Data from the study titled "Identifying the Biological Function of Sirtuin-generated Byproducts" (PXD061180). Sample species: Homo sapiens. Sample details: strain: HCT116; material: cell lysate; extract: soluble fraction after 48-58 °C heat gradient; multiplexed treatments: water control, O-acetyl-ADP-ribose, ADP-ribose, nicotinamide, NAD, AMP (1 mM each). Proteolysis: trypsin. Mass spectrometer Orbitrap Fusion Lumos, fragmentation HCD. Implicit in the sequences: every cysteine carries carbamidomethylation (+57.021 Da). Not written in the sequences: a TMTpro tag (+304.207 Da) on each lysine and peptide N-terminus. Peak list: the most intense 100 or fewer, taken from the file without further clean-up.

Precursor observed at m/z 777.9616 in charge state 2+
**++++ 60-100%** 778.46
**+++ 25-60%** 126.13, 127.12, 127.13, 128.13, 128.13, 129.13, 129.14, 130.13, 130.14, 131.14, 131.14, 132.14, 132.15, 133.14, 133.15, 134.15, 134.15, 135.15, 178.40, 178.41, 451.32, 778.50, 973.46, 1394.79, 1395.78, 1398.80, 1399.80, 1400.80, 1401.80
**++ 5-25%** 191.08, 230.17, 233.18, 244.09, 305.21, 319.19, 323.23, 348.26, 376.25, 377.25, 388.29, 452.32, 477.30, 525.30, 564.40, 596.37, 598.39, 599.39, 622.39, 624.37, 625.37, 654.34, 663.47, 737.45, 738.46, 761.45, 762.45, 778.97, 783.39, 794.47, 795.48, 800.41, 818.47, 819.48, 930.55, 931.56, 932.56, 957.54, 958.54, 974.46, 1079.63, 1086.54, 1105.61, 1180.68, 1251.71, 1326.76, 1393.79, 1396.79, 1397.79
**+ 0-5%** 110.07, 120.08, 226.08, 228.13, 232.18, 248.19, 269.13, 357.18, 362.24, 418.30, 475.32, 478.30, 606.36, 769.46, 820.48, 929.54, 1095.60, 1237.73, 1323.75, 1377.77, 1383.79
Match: ATFLGYFK (99%)
Monoisotopic mass: 1553.9103 Da
Precursor mass error: -1.1 ppm
Share of listed intensity explained: 58%
Backbone bonds with an ion: 7 of 7
Measured neutral mass: 1553.909 Da
Termini: one end was not made by the enzyme
Peak identities: 120.08 immonium F, 126.13 reporter ion, 127.12 reporter ion, 127.13 reporter ion, 128.13 reporter ion, 128.13 reporter ion, 129.13 reporter ion, 129.14 reporter ion, 130.13 reporter ion, 130.14 reporter ion, 131.14 reporter ion, 131.14 reporter ion, 132.14 reporter ion, 132.15 reporter ion, 133.14 reporter ion, 133.15 reporter ion, 134.15 reporter ion, 134.15 reporter ion, 135.15 reporter ion, 305.21 cleaved tag, 348.26 a(1), 376.25 b(1), 377.25 b(1) isotope, 451.32 y(1), 452.32 y(1) isotope, 477.30 b(2), 478.30 b(2) isotope, 596.37 a(3), 598.39 y(2), 599.39 y(2) isotope, 606.36 b(3)-H2O, 624.37 b(3), 625.37 b(3) isotope, 737.45 b(4), 738.46 b(4) isotope, 761.45 y(3), 762.45 y(3) isotope, 794.47 b(5), 795.48 b(5) isotope, 818.47 y(4), 929.54 a(6), 931.56 y(5), 957.54 b(6)